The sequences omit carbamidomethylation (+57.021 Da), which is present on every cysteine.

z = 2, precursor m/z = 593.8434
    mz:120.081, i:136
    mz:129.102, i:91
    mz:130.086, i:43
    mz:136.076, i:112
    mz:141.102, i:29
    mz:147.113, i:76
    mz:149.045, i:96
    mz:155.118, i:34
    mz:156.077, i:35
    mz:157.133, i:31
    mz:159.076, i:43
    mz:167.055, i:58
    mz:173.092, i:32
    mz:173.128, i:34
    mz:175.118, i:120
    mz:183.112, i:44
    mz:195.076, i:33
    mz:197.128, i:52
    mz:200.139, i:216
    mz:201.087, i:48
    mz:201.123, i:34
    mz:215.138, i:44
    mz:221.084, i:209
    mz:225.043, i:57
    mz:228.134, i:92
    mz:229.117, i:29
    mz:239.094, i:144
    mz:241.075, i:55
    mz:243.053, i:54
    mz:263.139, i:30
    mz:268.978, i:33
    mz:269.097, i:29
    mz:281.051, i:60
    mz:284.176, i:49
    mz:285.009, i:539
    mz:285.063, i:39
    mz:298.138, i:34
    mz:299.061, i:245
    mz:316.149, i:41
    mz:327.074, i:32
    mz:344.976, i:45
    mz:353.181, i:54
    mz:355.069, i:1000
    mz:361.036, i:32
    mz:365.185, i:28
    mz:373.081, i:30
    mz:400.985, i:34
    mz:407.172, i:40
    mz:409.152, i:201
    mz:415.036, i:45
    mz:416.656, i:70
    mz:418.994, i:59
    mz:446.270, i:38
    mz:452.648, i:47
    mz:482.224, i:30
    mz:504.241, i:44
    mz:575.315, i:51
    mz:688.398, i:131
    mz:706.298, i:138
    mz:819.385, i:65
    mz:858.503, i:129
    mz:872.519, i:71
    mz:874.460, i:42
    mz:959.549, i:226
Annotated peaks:
175.118 y1
446.270 y4
575.315 y5
688.398 y6
858.503 y8
959.549 y9
228.134 b2
200.139 a2
Suggested sequence: NLTGILETAVR
Assignment confidence: 99%
Molecular formula: C51H91N15O17; Calculated mass: 1185.6717 Da; Backbone bonds with an ion: 6 of 10; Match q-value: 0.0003; Protein match: Gamma-tubulin complex component 3 (TUBGCP3, Q96CW5); Position in protein: 596-606; Protein's organism: Homo sapiens; Observed mass: 1185.672 Da; Cleavage: one end was not made by the enzyme

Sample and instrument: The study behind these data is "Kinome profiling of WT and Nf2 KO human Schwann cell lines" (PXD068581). Species sampled: Homo sapiens. The sample: strain: hTERT ipn02.3 2lambda Schwann cell line; material: cultured Schwann cells; genotype: NF2 knockout; clone: NF2 knockout clone 3; medium: DMEM with 10% fetal bovine serum; extract: multiplexed kinase inhibitor bead (MIB) enrichment. Proteins were digested with trypsin. Fragmentation was carried out by HCD, with Q Exactive HF as the instrument.